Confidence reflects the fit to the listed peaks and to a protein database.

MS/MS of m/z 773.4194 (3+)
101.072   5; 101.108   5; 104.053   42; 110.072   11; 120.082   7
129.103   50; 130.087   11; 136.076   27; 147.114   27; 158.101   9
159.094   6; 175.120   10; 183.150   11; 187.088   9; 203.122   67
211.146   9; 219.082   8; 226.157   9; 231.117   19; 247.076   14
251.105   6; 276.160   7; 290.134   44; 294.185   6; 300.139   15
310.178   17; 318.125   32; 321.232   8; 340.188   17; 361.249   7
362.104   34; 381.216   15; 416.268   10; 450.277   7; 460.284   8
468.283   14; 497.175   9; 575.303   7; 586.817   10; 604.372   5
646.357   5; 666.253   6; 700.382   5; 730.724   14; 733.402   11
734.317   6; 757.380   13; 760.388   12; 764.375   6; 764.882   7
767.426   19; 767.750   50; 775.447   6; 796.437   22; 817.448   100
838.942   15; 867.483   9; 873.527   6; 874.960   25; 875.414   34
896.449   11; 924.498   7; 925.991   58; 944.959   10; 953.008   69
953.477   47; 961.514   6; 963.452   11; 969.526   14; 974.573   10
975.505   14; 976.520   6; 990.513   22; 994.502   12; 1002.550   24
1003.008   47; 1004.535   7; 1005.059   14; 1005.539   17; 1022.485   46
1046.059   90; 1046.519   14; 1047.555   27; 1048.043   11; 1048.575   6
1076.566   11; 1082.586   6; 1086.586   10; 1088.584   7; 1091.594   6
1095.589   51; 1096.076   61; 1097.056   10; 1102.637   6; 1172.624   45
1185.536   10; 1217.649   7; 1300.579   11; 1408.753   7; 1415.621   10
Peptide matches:
  KPLEPLTERYPGLSIQDAYK	90%
Modified residues: none
Intensity explained: 25%
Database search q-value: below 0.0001
Taxon: Acididesulfobacillus acetoxydans
Observed mass: 2317.236 Da
Peak identities: imm(Q) at 101.072, a1 at 101.108, y1-H2O at 129.103, y1-NH3 at 130.087, imm(Y) at 136.076, y1 at 147.114, b2 at 226.157, y2 at 310.178, b3-H2O at 321.232, int. PLE at 340.188, y3 at 381.216, b4-H2O at 450.277, b4 at 468.283, y19+++ at 730.724, prec-H2O+++ at 767.426, prec-NH3+++ at 767.750, y16++ at 925.991, b17++ at 969.526, y9-H2O at 976.520, y17++ at 990.513, b19++ at 1086.586, y19++ at 1095.589

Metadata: Origin (species): Acididesulfobacillus acetoxydans. The peptides come from proteins digested with trypsin. Instrument and fragmentation method: Orbitrap Exploris 480, HCD.